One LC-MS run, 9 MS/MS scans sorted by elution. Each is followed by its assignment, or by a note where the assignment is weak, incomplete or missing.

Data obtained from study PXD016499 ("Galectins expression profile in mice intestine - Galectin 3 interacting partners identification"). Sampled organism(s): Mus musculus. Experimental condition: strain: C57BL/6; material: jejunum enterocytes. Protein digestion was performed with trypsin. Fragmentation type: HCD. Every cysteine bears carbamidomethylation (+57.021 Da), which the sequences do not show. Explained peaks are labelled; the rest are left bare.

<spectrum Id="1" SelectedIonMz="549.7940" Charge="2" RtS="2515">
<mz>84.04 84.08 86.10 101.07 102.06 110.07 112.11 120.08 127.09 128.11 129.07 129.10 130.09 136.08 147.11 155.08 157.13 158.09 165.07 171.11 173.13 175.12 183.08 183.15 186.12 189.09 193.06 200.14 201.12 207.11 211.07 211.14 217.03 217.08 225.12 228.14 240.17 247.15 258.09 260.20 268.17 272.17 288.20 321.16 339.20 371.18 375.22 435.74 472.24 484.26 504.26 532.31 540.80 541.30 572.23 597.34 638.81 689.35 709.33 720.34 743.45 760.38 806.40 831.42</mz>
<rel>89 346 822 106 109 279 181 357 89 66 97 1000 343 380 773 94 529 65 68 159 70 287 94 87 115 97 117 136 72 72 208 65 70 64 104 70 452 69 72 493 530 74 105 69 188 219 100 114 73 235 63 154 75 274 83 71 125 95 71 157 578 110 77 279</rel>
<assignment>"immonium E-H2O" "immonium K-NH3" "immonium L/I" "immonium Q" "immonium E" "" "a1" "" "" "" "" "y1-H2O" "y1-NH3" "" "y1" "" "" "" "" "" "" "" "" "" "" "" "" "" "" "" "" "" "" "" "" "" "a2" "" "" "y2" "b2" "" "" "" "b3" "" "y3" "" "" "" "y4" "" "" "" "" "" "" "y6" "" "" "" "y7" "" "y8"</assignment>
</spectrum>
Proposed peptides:
#1 (+26.02)-LQAANAEDIK [90%]
Precursor error: +1.6 ppm
Neutral mass: 1097.573 Da

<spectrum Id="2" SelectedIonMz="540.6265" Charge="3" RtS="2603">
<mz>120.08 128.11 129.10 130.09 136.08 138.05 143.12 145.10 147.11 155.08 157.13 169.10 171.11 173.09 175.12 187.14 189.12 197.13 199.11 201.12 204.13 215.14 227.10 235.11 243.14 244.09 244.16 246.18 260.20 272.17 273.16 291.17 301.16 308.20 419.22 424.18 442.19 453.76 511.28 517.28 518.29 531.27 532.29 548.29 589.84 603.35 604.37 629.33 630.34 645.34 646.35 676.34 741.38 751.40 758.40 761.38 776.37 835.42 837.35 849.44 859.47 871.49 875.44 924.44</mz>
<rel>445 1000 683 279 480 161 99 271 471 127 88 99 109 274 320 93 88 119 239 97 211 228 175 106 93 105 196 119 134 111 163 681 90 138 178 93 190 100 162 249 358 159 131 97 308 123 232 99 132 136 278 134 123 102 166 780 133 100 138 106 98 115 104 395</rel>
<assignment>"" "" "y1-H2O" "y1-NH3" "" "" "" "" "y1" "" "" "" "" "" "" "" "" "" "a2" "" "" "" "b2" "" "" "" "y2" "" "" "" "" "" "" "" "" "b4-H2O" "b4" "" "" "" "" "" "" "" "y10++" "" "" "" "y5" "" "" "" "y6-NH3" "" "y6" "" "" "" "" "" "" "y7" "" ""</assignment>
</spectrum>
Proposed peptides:
#1 (+26.02)-EATNPPIIQEEKPK [85%]
Precursor error: +0.6 ppm
Neutral mass: 1618.858 Da

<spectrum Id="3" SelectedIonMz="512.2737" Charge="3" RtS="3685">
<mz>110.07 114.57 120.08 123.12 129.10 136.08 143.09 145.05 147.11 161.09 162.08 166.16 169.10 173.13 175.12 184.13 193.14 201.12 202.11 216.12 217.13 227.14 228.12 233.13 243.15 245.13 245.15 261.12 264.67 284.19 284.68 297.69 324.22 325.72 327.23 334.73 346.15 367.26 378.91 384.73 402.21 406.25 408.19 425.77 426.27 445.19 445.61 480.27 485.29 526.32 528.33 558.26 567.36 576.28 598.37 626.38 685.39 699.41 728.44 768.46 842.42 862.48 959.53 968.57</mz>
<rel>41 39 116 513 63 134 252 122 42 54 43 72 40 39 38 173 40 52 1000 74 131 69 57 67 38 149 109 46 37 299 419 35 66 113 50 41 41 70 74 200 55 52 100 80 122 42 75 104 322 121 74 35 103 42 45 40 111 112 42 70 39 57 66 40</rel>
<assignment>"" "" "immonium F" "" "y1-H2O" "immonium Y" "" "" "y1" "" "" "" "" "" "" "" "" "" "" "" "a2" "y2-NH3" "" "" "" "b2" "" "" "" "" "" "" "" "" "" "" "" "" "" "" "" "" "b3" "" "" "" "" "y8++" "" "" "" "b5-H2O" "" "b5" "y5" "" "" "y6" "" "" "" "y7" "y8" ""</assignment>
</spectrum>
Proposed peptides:
#1 (+26.02)-FAYPAPYTTRPPK [65%]
Neutral mass: 1533.799 Da

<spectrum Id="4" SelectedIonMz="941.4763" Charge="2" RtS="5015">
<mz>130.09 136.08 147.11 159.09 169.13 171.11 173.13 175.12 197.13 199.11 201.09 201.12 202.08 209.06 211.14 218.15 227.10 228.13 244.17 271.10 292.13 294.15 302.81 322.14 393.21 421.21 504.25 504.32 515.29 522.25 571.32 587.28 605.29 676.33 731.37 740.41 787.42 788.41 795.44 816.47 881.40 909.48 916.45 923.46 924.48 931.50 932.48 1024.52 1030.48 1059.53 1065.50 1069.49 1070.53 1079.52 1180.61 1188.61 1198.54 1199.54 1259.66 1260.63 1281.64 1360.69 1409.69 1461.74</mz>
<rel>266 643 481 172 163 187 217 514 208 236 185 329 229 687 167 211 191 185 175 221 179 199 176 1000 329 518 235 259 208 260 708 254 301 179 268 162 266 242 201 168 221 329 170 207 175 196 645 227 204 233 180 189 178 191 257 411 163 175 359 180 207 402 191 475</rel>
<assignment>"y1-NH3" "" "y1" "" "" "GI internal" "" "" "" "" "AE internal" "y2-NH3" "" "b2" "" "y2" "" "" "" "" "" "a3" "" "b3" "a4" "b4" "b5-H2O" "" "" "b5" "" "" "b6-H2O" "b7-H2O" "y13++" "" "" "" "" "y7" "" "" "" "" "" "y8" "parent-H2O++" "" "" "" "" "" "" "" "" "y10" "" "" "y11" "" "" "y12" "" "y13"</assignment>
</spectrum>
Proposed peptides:
#1 EGIVTTAEQDIKEDIAK plus a sodium ion in place of a proton (+21.982 Da), site not determined [90%]
Neutral mass: 1880.938 Da

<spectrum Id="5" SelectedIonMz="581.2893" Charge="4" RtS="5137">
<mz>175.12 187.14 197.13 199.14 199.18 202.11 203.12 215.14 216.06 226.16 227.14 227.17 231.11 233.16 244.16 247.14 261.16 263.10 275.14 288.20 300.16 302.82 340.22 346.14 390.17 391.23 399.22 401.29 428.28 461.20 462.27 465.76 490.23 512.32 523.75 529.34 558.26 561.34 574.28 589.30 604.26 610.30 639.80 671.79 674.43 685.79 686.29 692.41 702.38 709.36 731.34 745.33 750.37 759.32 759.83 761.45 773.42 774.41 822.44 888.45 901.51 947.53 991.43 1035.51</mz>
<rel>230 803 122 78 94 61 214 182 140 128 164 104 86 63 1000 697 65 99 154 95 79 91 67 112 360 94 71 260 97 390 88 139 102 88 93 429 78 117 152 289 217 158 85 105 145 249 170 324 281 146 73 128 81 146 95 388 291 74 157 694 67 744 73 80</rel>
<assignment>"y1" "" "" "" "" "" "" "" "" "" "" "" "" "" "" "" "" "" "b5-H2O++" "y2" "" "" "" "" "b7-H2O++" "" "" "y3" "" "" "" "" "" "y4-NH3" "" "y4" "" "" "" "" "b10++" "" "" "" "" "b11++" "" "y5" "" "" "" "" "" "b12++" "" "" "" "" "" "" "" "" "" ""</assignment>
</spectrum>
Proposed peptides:
#1 TQHLSN(+0.98)DHICYFLYQILR [70%]
#2 TQ(+0.98)HLSNDHICYFLYQILR [5%]
Neutral mass: 2321.128 Da

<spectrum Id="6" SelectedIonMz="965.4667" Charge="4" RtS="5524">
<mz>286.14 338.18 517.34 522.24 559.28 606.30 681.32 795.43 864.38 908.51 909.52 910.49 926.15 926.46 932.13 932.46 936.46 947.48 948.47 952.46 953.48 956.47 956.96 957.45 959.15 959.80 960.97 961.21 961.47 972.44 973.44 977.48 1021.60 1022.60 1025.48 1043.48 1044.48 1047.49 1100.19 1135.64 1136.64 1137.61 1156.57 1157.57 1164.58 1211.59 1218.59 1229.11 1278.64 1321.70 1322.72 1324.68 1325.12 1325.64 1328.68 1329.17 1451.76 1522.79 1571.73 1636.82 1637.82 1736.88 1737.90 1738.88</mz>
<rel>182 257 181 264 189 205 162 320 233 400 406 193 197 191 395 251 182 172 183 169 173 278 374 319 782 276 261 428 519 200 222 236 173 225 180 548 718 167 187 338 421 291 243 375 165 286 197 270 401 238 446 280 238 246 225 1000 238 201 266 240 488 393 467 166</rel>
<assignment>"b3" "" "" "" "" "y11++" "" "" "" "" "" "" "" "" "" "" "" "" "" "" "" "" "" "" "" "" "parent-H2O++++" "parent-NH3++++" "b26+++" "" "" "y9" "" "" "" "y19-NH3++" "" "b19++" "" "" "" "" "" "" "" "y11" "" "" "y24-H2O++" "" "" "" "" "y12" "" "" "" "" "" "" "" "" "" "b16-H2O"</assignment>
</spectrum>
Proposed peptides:
#1 EGVYITEEIHNTGLLSALDLVEVNPHLATSEEEAK, carrying a calcium ion in place of two protons (+37.947 Da) at an undetermined site [40%]
Neutral mass: 3857.838 Da

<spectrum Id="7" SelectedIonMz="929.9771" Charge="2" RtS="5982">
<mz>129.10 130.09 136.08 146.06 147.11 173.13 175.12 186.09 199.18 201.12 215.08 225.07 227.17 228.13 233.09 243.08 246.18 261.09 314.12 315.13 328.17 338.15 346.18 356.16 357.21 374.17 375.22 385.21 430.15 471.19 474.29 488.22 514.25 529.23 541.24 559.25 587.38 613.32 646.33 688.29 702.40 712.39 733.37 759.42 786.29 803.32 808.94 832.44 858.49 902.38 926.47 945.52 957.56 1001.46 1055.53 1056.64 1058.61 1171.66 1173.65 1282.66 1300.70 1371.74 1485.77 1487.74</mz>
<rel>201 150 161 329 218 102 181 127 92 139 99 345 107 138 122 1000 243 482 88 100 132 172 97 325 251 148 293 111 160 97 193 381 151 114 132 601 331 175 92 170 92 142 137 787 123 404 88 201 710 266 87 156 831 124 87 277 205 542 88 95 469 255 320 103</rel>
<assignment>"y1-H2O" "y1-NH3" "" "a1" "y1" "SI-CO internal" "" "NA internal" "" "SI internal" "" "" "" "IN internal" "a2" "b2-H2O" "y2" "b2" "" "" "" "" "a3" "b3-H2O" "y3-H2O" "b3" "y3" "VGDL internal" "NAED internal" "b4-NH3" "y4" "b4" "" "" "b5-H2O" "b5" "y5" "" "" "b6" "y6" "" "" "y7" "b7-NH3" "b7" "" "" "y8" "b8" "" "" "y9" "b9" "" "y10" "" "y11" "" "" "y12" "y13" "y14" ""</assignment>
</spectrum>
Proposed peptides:
#1 (+42.01)-MSINAEDVVVGDLVEVK [70%]
Neutral mass: 1857.940 Da

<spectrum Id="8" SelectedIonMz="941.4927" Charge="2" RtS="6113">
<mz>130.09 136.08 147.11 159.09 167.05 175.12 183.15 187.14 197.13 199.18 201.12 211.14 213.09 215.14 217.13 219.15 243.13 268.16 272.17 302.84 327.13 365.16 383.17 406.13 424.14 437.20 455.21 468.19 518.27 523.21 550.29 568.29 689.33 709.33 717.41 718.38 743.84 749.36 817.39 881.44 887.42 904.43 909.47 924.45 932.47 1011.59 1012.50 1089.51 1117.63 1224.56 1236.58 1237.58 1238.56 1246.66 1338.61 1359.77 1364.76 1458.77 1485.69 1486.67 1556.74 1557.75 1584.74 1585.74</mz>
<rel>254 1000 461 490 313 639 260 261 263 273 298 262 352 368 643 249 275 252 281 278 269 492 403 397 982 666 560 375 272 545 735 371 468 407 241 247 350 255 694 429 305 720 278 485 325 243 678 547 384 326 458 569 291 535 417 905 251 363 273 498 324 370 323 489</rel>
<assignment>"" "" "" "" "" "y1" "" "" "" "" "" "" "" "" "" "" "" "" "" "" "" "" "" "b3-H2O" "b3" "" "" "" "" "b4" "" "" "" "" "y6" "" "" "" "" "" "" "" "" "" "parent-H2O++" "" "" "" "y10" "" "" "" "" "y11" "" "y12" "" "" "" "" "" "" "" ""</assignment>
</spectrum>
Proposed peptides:
#1 (+42.01)-EDHVLESLSLLGLVCR [30%]
Neutral mass: 1880.971 Da

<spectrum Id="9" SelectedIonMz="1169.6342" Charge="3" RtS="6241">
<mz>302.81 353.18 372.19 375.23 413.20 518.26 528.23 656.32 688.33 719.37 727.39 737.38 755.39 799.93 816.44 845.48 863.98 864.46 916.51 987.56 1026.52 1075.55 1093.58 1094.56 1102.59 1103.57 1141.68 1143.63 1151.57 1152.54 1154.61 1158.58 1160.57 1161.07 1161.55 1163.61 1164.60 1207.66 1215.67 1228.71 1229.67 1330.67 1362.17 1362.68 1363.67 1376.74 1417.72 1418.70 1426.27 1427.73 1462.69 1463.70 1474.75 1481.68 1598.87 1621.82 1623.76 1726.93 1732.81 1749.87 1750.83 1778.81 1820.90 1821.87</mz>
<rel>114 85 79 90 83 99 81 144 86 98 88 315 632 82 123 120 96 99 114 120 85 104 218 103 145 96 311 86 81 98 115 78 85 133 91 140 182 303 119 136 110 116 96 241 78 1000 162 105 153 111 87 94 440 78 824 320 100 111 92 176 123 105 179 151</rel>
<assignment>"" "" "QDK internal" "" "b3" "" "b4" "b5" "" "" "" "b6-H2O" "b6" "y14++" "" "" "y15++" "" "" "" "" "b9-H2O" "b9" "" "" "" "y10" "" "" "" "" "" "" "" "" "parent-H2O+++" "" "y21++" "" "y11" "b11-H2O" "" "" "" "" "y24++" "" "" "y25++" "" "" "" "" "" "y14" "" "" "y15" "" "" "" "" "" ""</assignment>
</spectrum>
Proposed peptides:
#1 (+42.01)-ELQDKVPQLPGFSWIKPCLSPPNIVYIGLR [30%]
Neutral mass: 3505.881 Da